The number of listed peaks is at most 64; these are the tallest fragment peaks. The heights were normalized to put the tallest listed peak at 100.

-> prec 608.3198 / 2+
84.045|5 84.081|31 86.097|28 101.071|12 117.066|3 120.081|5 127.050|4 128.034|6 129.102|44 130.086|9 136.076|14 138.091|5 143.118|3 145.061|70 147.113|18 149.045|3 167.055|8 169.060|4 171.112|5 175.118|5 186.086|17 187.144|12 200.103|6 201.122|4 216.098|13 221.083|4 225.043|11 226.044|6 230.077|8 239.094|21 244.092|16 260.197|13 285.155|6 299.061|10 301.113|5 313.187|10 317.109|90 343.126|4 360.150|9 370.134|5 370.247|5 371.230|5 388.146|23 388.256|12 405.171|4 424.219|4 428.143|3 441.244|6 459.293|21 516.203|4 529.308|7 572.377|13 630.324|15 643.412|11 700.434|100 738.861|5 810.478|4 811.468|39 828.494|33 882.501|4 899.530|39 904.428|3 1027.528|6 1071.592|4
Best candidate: SGD(cam)AQGALAQLK
Conf.: favoured
Other possibilities: none
Neutral mass: 1214.625 Da
Fragment matches: 147.113 -> y1 | 260.197 -> y2 | 388.256 -> y3 | 459.293 -> y4 | 572.377 -> y5 | 643.412 -> y6 | 700.434 -> y7 | 828.494 -> y8 | 899.530 -> y9 | 145.061 -> b2 | 317.109 -> b3 | 388.146 -> b4 | 516.203 -> b5 | 129.102 -> y1-H2O | 130.086 -> y1-NH3 | 370.247 -> y3-H2O | 371.230 -> y3-NH3 | 811.468 -> y8-NH3 | 882.501 -> y9-NH3 | 127.050 -> b2-H2O | 370.134 -> b4-H2O | 117.066 -> a2 | 360.150 -> a4 | 186.086 -> internal-QG | 200.103 -> internal-AQ | 216.098 -> internal-D(cam)A-CO | 230.077 -> internal-GD(cam) | 244.092 -> internal-D(cam)A | 301.113 -> internal-GD(cam)A | 313.187 -> internal-LAQ | 84.045 -> imm Q-NH3 | 84.081 -> imm K-NH3 | 86.097 -> imm L/I | 101.071 -> imm Q

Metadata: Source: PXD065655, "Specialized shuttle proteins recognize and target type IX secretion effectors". Organism(s): Flavobacterium johnsoniae. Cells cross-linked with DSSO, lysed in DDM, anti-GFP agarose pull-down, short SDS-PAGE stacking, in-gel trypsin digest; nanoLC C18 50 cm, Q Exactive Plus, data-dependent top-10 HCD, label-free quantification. Recorded for this sample: strain: CJ1827 (streptomycin-resistant derivative of ATCC 17061); material: cell lysate; medium: Casitone Yeast Extract (CYE); extract: anti-GFP co-immunoprecipitation after DSSO cross-linking. Protein cleavage by trypsin. Instrument for these spectra: Q Exactive Plus. Fragments with a clear isotope pattern were recalculated as singly charged ions.